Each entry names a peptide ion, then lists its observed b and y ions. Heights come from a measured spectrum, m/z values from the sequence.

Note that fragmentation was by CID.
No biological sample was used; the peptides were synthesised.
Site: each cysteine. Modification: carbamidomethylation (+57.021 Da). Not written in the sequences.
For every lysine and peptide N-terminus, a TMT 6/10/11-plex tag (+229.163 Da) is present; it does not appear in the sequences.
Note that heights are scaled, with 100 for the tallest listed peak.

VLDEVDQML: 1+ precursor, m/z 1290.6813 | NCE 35
-----
442.32  5% b2
557.35  35% b3
686.39  23% b4
785.46  23% b5
900.49  100% b6
962.45  1% y8
1028.55  67% b7
1159.59  70% b8
-----

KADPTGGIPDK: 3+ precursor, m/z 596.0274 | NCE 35
-----
294.22  3% b1 2+
329.74  1% b2 2+
351.22  4% y4 2+
376.28  12% y1
387.25  100% b3 2+
486.30  2% b5 2+
491.30  2% y2
514.81  3% b6 2+
543.32  28% b7 2+
564.81  3% y9 2+
588.36  20% y3
599.86  1% b8 2+
658.47  3% b2
705.90  9% b10 2+
773.49  4% b3
815.48  8% y6
1013.58  25% y8
1085.64  1% b7
1198.72  1% b8
-----

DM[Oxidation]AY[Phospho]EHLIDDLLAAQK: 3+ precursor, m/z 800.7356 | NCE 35
-----
345.20  2% b1
376.28  21% y1
504.33  37% y2
536.70  17% b6 2+
575.37  58% y3
593.25  15% b7 2+
646.41  66% y4
649.79  21% b8 2+
707.30  25% b9 2+
733.43  12% y11 2+
759.49  28% y5
764.82  82% b10 2+
821.36  85% b11 2+
872.58  13% y6
877.90  94% b12 2+
913.42  100% b13 2+
935.34  4% b5
948.94  62% b14 2+
987.60  8% y7
1012.97  36% b15 2+
1028.50  2% y15 2+
1072.40  3% b6
1102.63  12% y8
1185.48  2% b7
1215.71  8% y9
1298.57  1% b8
1328.80  1% y10
-----

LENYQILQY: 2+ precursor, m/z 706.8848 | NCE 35
-----
310.14  18% y2
423.22  15% y3
472.30  2% b2
536.31  7% y4
586.34  3% b3
664.37  3% y5
749.40  7% b4
877.46  44% b5
990.55  100% b6
1103.63  61% b7
-----

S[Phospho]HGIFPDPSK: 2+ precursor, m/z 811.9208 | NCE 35
-----
376.28  13% y1
386.72  1% y5 2+
397.17  4% b1
463.31  1% y2
474.73  2% b6 2+
532.24  1% b7 2+
560.36  100% y3
580.77  1% b8 2+
591.25  2% b3
613.84  1% y9 2+
624.29  5% b9 2+
675.39  4% y4
704.33  12% b4
772.44  28% y5
851.40  12% b5
919.51  14% y6
948.45  1% b6
1032.59  2% y7
1063.48  55% b7
1089.61  4% y8
1226.67  4% y9
1247.57  2% b9
-----

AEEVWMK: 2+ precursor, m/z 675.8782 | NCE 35
-----
301.21  19% b1
376.28  50% y1
430.25  44% b2
507.32  53% y2
559.29  100% b3
658.36  76% b4
693.40  88% y3
792.46  57% y4
844.44  46% b5
921.51  41% y5
975.48  29% b6
1050.55  28% y6
-----

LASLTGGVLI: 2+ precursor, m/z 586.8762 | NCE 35
-----
245.19  36% y2
343.25  7% b1
414.29  7% b2
458.30  7% y5
501.32  7% b3
559.34  18% y6
614.41  11% b4
715.46  7% b5
829.50  11% b7
928.57  100% b8
1041.65  4% b9
-----

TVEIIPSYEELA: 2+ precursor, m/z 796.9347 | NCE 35
-----
430.29  3% b2
461.22  2% y4
559.33  3% b3
624.29  3% y5
672.41  16% b4
711.32  2% y6
785.50  100% b5
808.37  65% y7
882.55  1% b6
921.46  12% y8
969.58  4% b7
1034.54  2% y9
1132.65  10% b8
1163.58  2% y10
1261.69  4% b9
1262.65  2% y11
1390.73  8% b10
-----

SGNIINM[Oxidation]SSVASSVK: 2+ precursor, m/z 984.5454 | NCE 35
-----
376.28  67% y1
488.27  67% b3
562.38  33% y3
601.35  100% b4
649.41  67% y4
714.43  100% b5
720.45  100% y5
819.51  33% y6
828.48  67% b6
906.55  67% y7
993.58  33% y8
1248.65  33% b10
1254.66  67% y10
1319.68  33% b11
1367.74  33% y11
1592.82  33% b14
-----

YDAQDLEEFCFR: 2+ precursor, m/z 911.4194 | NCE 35
-----
322.19  3% y2
393.23  12% b1
482.22  2% y3
508.26  74% b2
579.30  10% b3
622.27  2% y9 2+
629.29  37% y4
657.79  1% y10 2+
707.36  34% b4
758.33  29% y5
822.38  100% b5
887.37  14% y6
935.47  18% b6
1000.46  100% y7
1064.51  30% b7
1115.48  19% y8
1193.55  30% b8
1243.54  7% y9
1314.58  54% y10
1340.62  8% b9
1429.61  16% y11
1500.65  6% b10
1647.72  7% b11
-----

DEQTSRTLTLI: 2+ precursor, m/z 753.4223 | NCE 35
-----
245.19  3% y2
345.20  42% b1
346.23  6% y3
452.78  1% y8 2+
459.32  3% y4
474.24  39% b2
516.81  1% y9 2+
524.27  15% b7 2+
560.37  1% y5
580.81  25% b8 2+
602.30  20% b3
631.33  67% b9 2+
687.87  100% b10 2+
703.35  18% b4
716.47  8% y6
790.38  12% b5
803.50  13% y7
904.55  21% y8
946.48  3% b6
1032.60  32% y9
1047.53  2% b7
1160.61  7% b8
1161.65  49% y10
1261.66  6% b9
1374.74  1% b10
-----